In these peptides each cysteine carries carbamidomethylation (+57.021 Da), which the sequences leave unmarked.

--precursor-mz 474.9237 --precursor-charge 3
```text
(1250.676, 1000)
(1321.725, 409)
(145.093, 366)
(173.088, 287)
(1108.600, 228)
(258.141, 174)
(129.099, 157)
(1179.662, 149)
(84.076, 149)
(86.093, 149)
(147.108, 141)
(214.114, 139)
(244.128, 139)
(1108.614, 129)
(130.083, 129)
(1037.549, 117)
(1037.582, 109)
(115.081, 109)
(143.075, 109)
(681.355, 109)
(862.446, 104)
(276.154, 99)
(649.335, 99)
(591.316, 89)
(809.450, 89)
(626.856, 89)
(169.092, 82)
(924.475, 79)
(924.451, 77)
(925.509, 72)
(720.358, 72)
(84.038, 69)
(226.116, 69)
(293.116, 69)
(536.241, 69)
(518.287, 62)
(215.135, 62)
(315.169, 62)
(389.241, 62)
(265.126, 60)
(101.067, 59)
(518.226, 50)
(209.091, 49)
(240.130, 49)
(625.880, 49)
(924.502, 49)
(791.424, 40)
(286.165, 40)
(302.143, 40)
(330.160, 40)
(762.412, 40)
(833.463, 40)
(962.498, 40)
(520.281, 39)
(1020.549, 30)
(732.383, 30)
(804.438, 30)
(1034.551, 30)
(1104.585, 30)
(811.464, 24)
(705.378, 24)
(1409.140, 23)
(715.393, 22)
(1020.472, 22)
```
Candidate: TAAAALDKYEIEK - 0.99
Modifications: none
Calculated monoisotopic mass: 1421.7402 Da
Bonds covered: 12 of 12
Source protein: Dynein light chain (MS3_05345, A0A095ARM2)
Precursor neutral mass: 1421.749 Da
Termini: one end was not made by the enzyme
Residues whose order the peaks leave open: none
Identified fragments:
```text
(1250.676, 1000) (y11)
(1321.725, 409) (y12)
(145.093, 366) (a2)
(173.088, 287) (b2)
(1108.600, 228) (y9)
(258.141, 174) (y2-H2O)
(129.099, 157) (?)
(1179.662, 149) (y10)
(84.076, 149) (?)
(86.093, 149) (?)
(147.108, 141) (y1)
(214.114, 139) (?)
(244.128, 139) (b3)
(1108.614, 129) (?)
(130.083, 129) (y1-NH3)
(1037.549, 117) (y8)
(1037.582, 109) (?)
(115.081, 109) (?)
(143.075, 109) (?)
(681.355, 109) (y5)
(862.446, 104) (?)
(276.154, 99) (y2)
(649.335, 99) (?)
(591.316, 89) (?)
(809.450, 89) (y6)
(626.856, 89) (?)
(169.092, 82) (?)
(924.475, 79) (y7)
(924.451, 77) (?)
(925.509, 72) (?)
(720.358, 72) (?)
(84.038, 69) (?)
(226.116, 69) (b3-H2O)
(293.116, 69) (internal YE)
(536.241, 69) (internal DKYE)
(518.287, 62) (y4)
(215.135, 62) (?)
(315.169, 62) (b4)
(389.241, 62) (y3)
(265.126, 60) (?)
(101.067, 59) (?)
(518.226, 50) (?)
(209.091, 49) (?)
(240.130, 49) (?)
(625.880, 49) (?)
(924.502, 49) (?)
(791.424, 40) (y6-H2O)
(286.165, 40) (?)
(302.143, 40) (?)
(330.160, 40) (?)
(762.412, 40) (?)
(833.463, 40) (?)
(962.498, 40) (?)
(520.281, 39) (internal LDKY)
(1020.549, 30) (y8-NH3)
(732.383, 30) (?)
(804.438, 30) (?)
(1034.551, 30) (b10)
(1104.585, 30) (?)
(811.464, 24) (?)
(705.378, 24) (?)
(1409.140, 23) (?)
(715.393, 22) (?)
(1020.472, 22) (?)
```

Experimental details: Material from Schistosoma haematobium was analysed. Adult/egg ES from 72 h serum-free Basch culture, tegument by freeze/thaw/vortex, SEA by urea/SDS lysis; OFFGEL fractionation (24 fractions) or in-solution trypsin digest; C18 nanoLC, TripleTOF 5600 DDA (IDA, top 20). Recorded for this sample: run type: fraction series; strain: Egyptian strain; extract: OFFGEL fraction, trypsin digest; fraction: 6. Proteins were digested with trypsin. The data come from TripleTOF 5600.